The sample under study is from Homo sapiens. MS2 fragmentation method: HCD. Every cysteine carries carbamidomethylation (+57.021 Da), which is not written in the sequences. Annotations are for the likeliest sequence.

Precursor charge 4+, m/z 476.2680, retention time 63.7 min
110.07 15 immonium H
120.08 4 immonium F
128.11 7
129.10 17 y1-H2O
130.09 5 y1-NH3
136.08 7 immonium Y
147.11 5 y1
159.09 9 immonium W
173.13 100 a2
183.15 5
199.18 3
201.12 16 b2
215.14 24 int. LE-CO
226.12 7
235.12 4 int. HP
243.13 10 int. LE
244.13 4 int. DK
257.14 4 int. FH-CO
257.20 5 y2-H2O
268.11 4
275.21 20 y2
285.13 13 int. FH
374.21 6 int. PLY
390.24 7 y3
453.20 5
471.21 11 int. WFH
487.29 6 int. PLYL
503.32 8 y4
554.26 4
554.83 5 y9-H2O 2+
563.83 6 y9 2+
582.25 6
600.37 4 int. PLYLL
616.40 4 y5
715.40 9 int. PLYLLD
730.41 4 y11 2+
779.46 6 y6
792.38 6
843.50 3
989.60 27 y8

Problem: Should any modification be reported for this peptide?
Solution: No, there is none to report.

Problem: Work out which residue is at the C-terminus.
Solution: It is lysine (K).

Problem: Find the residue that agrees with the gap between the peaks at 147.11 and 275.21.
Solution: The observed gap, 128.10, agrees with the residue mass of lysine (K), 128.09.

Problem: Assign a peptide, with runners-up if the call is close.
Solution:
#1 SLLEWFHPLYLLDKK (very high, 99%)

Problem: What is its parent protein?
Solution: Tissue alpha-L-fucosidase (FUCA1, P04066), residues 184 to 198.

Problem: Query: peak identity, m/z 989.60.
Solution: m/z 989.60 corresponds to y8, i.e. the last 8 residues (PLYLLDKK), charge 1+.

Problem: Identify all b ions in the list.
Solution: b2.